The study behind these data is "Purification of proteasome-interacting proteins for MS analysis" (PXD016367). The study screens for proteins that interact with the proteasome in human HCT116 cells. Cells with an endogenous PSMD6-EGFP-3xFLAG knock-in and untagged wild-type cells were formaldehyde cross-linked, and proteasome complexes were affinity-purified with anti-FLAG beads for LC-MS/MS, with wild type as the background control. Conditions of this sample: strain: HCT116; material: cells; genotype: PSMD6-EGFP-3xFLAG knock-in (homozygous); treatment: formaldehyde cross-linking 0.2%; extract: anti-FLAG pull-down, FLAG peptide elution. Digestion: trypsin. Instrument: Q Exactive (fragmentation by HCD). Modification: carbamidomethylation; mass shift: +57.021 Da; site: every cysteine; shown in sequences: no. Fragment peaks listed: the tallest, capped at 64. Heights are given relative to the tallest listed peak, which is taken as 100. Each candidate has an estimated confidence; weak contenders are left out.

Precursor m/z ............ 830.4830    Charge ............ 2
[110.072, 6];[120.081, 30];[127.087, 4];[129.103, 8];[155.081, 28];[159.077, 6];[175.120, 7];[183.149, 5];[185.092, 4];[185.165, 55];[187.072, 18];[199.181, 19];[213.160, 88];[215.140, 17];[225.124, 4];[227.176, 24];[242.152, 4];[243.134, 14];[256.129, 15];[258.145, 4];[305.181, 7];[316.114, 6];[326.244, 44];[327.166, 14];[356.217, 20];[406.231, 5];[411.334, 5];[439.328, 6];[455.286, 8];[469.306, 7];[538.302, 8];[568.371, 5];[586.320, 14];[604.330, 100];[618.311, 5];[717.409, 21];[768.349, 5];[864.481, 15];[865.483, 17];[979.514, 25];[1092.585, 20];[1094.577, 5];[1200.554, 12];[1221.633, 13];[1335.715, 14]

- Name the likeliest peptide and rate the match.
  LVLLELN[Deamidated]FLPTTGTK 99%

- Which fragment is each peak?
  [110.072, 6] [none];[120.081, 30] [imm(F)];[127.087, 4] [none];[129.103, 8] [y1-H2O];[155.081, 28] [none];[159.077, 6] [internal TG];[175.120, 7] [none];[183.149, 5] [none];[185.092, 4] [none];[185.165, 55] [a2];[187.072, 18] [none];[199.181, 19] [internal LL-CO];[213.160, 88] [b2];[215.140, 17] [internal LE-CO];[225.124, 4] [internal LE-H2O];[227.176, 24] [internal LL];[242.152, 4] [none];[243.134, 14] [internal LE];[256.129, 15] [none];[258.145, 4] [none];[305.181, 7] [y3];[316.114, 6] [none];[326.244, 44] [b3];[327.166, 14] [none];[356.217, 20] [internal LLE];[406.231, 5] [y4];[411.334, 5] [a4];[439.328, 6] [b4];[455.286, 8] [internal VLLE];[469.306, 7] [none];[538.302, 8] [none];[568.371, 5] [b5];[586.320, 14] [y6-H2O];[604.330, 100] [y6];[618.311, 5] [none];[717.409, 21] [y7];[768.349, 5] [none];[864.481, 15] [y8];[865.483, 17] [none];[979.514, 25] [y9];[1092.585, 20] [y10];[1094.577, 5] [none];[1200.554, 12] [none];[1221.633, 13] [y11];[1335.715, 14] [none]

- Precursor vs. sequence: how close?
  The theoretical value, m/z 830.4820, yields a relative error of +1.2 ppm.

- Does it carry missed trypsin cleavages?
  Missed cleavages: none.